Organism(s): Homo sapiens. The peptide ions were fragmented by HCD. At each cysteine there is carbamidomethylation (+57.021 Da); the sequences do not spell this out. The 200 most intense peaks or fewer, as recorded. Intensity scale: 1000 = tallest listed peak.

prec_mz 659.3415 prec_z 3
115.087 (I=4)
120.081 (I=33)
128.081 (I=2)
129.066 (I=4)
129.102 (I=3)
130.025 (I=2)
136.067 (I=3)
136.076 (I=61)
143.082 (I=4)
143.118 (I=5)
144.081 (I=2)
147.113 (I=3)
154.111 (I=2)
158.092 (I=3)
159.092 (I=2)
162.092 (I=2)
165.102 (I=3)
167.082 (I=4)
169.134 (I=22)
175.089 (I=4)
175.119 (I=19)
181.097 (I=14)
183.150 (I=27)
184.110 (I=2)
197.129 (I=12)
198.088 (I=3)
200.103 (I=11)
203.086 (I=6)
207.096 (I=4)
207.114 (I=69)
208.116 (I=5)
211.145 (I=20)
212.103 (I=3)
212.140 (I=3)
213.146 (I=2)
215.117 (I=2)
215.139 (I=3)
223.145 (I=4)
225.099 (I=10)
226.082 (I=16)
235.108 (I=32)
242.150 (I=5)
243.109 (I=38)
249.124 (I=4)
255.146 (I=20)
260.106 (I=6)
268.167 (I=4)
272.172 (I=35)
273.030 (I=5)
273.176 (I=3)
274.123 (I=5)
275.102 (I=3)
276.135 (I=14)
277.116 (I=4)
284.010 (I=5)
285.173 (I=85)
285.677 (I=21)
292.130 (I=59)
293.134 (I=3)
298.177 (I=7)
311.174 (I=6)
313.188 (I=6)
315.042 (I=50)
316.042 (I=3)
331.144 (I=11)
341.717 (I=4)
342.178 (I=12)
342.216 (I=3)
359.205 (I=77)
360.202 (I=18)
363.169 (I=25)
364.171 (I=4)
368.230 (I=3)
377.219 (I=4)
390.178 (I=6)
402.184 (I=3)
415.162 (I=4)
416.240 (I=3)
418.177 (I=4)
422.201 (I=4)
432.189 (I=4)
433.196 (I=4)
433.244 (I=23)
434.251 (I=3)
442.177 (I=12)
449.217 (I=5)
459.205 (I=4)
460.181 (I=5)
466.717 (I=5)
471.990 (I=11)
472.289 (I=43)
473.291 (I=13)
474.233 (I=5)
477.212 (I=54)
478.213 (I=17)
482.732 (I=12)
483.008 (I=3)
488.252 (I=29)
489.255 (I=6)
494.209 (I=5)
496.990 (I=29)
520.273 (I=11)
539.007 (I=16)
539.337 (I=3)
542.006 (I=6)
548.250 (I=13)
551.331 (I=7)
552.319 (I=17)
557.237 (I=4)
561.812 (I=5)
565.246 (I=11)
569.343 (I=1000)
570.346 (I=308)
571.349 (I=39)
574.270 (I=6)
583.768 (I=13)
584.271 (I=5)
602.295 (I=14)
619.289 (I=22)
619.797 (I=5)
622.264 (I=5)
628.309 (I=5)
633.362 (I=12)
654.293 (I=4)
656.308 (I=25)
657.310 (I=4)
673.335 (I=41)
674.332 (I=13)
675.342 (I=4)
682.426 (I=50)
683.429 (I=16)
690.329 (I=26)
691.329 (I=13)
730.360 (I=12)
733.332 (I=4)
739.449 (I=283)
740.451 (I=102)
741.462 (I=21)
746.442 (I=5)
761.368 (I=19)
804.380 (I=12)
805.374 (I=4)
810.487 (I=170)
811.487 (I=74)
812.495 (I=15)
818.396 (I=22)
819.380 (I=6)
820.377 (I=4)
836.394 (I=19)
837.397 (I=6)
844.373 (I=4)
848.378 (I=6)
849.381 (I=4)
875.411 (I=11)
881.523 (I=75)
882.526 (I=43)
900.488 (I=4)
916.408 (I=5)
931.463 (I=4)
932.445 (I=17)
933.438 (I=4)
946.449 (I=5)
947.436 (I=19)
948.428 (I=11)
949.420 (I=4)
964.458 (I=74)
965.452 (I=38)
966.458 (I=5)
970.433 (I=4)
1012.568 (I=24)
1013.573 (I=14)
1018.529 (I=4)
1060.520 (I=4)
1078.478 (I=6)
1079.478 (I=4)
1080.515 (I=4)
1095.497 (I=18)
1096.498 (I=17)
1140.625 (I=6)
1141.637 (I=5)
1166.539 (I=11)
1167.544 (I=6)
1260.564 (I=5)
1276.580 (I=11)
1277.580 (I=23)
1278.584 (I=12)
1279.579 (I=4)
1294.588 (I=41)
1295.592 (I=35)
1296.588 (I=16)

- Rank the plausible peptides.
  SFQNPVYQMAAGLPLSPR
Confidence: 99%

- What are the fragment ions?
  y5 = 569.343, y5 isotope = 570.346, y7 = 739.449, y8 = 810.487, y7 isotope = 740.451, y5 2+ = 285.173, y3 = 359.205, y9 = 881.523, y8 isotope = 811.487, b8 = 964.458, a2 = 207.114, imm. Y = 136.076, internal YQ = 292.130, b4 = 477.212, y6 = 682.426, y4 = 472.289, y9 isotope = 882.526, b6 = 673.335, b12 = 1294.588, y5 2nd isotope = 571.349, internal QN = 243.109, b12 isotope = 1295.592, y2 = 272.172, imm. F = 120.081, b2 = 235.108, internal PVYQ = 488.252, internal LP-CO = 183.150, internal PVYQMA = 690.329, b3 = 363.169, b6-NH3 = 656.308, y10 = 1012.568, b12-NH3 = 1277.580, b7-H2O = 818.396, internal PV-CO = 169.134, internal PVYQM = 619.289, y5 2+ isotope = 285.677, y7 2nd isotope = 741.462, internal LP = 211.145, y2-NH3 = 255.146, y1 = 175.119, b8-NH3 = 947.436, b7 = 836.394, b9 = 1095.497, b4 isotope = 478.213, y5-NH3 = 552.319, b9 isotope = 1096.498, y6 isotope = 683.429, b12 2nd isotope = 1296.588, y8 2nd isotope = 812.495, y10 isotope = 1013.573, internal FQ = 276.135, b6 isotope = 674.332, internal PVYQMA isotope = 691.329, y4 isotope = 473.291, internal PV = 197.129, b12-NH3 isotope = 1278.584, y3-NH3 = 342.178, b10 = 1166.539, internal QMA = 331.144, b12-H2O = 1276.580, internal AAG = 200.103, y5-H2O = 551.331, internal PLS = 298.177, internal FQN = 390.178, b7 isotope = 837.397, b9-NH3 = 1078.478, internal PVYQ isotope = 489.255, b7-NH3 = 819.380, internal NPV = 311.174, internal QM = 260.106, y11 = 1140.625, internal AAGL = 313.188, b10 isotope = 1167.544, b5 = 574.270, internal MA = 203.086, internal NPVY = 474.233, b4-NH3 = 460.181, a4 = 449.217, internal MAA = 274.123, a2 isotope = 208.116, y11-H2O 2+ = 561.812, internal YQMA = 494.209, y11 isotope = 1141.637, b8-H2O = 946.449, internal AGL = 242.150, internal MA-CO = 175.089, b5-NH3 = 557.237, b12-NH3 2nd isotope = 1279.579, b7-NH3 isotope = 820.377, internal AA = 143.082, internal AG = 129.066, b6-NH3 isotope = 657.310, internal AA-CO = 115.087, y6 2+ = 341.717, b3 isotope = 364.171, b9-NH3 isotope = 1079.478, internal GLP = 268.167, b4-H2O = 459.205, internal QMAA = 402.184, internal NP = 212.103, internal YQ isotope = 293.134, y2 isotope = 273.176, y1-NH3 = 158.092, y6 2+ isotope = 342.216, internal NP-CO = 184.110, internal QN-CO = 215.117

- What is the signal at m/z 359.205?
  m/z 359.205, ion y3, the last 3 residues (SPR), charge 1+.

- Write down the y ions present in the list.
  y1, y2, y3, y4, y5, y6, y7, y8, y9, y10 and y11.

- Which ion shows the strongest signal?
  m/z 569.343 is labelled y5, which refers to the last 5 residues (PLSPR), charge 1+.